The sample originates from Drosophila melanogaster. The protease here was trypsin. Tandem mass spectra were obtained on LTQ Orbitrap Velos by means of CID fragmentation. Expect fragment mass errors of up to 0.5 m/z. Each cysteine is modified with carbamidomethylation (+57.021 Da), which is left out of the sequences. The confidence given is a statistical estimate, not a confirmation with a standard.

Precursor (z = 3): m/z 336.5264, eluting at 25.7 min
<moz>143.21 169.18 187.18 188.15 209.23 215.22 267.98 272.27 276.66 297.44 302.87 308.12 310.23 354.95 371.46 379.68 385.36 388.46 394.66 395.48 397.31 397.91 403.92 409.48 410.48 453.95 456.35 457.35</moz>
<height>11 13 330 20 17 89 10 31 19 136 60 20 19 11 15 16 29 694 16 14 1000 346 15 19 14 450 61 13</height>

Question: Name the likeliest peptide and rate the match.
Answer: TLEAHALPR
Probability correct: 0.99
Could also be: n/a

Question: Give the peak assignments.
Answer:
187.18	a2
215.22	b2
272.27	y2
297.44	y5^2+
385.36	y3
397.31	y7^2+
453.95	y8^2+
456.35	y4
457.35	y4 isotope

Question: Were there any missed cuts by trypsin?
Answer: No missed cleavages.

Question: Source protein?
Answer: Pyruvate dehydrogenase E1 component subunit beta, mitochondrial (Pdhb, Q7K5K3), residues 333 to 341.